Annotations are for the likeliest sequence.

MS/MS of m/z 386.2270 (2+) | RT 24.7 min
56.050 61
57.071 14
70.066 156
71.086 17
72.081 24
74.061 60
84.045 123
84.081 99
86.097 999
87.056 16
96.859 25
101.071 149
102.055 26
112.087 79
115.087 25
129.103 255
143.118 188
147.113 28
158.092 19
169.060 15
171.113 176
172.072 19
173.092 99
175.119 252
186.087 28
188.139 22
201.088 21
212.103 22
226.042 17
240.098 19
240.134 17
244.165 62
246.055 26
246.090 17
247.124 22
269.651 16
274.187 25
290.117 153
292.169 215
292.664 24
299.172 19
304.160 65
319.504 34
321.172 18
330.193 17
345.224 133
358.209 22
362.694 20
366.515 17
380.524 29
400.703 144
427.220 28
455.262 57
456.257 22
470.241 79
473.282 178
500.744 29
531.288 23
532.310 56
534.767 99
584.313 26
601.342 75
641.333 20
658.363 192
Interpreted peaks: 175.119 is y1+; 274.187 is y2+; 345.224 is y3+; 473.282 is y4+; 601.342 is y5+; 658.363 is y6+; 171.113 is b2+; 299.172 is b3+; 158.092 is y1-NH3+; 456.257 is y4-NH3+; 584.313 is y5-NH3+; 292.664 is y5-NH3++; 641.333 is y6-NH3+; 321.172 is y6-NH3++; 143.118 is a2+; 186.087 is int GQ; 72.081 is imm V; 84.045 is imm Q-NH3; 86.097 is imm L/I; 101.071 is imm Q; 112.087 is imm R-NH3
Interpretation: LGQQAVR, 99%
Chemical formula: C32H58N12O10; Bonds covered: 6 of 6; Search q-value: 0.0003; From protein: 5-methylphenazine-1-carboxylate 1-monooxygenase (phzS, Q9HWG9); Protein positions: 121-127; Observed mass: 770.439 Da

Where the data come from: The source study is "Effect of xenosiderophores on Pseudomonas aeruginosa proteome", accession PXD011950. In terms of species, the sample is from Pseudomonas aeruginosa PAO1. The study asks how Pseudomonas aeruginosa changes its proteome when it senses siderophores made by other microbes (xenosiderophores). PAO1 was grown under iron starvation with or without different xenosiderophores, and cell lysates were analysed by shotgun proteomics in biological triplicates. Sample details: strain: PAO1; material: cell lysate; medium: iron-starvation medium. enzyme=trypsin. MS instrument: Q Exactive.